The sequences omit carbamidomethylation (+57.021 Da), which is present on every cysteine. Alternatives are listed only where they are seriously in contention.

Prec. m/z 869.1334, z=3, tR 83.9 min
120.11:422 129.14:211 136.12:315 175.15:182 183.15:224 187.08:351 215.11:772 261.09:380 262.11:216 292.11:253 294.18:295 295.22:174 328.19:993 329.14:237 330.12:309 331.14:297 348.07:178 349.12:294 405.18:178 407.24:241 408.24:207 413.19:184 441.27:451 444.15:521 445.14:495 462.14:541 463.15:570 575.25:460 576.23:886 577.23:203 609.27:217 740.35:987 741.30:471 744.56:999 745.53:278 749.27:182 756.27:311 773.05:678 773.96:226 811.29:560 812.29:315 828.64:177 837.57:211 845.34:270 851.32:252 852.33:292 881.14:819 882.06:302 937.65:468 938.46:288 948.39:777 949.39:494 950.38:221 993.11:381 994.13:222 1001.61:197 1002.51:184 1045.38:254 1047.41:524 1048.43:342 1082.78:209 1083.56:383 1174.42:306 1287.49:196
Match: DVLLYQLSEGPPFVVHAPTGPVNR
Confidence: very high
Next best: n/a
Calculated mass: 2604.3700 Da; Share of listed intensity explained: 51%; Bond coverage: 14 of 23; Source protein: Cytosol aminopeptidase domain-containing protein (A0A913X1F1); Organism: Exaiptasia diaphana; Residues whose order the peaks leave open: D1-V2, P11-V14, P18-N23
Interpreted peaks:
* 175.15 = y1
* 740.35 = y7
* 811.29 = y8
* 948.39 = y9
* 1047.41 = y10
* 744.56 = y14++
* 773.05 = y15++
* 837.57 = y16++
* 881.14 = y17++
* 937.65 = y18++
* 1001.61 = y19++
* 1083.56 = y20++
* 215.11 = b2
* 328.19 = b3
* 441.27 = b4
* 845.34 = b7
* 187.08 = a2
* 413.19 = a4
* 120.11 = F immonium
* 136.12 = Y immonium
* 741.30 = y7 13C
* 812.29 = y8 13C
* 949.39 = y9 13C
* 1048.43 = y10 13C

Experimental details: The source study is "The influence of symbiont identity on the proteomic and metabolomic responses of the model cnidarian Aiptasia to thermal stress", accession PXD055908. Sampled organism(s): Exaiptasia diaphana. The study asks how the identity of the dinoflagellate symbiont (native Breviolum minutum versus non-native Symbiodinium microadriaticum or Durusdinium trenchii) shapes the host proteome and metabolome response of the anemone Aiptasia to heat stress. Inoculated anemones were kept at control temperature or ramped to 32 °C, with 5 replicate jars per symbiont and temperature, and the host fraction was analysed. Conditions of this sample: material: host tissue fraction (symbionts removed). For digestion, trypsin was used. MS instrument: Orbitrap Fusion Lumos | fragmentation: HCD. MS2 resolution: low (0.5 m/z tolerance).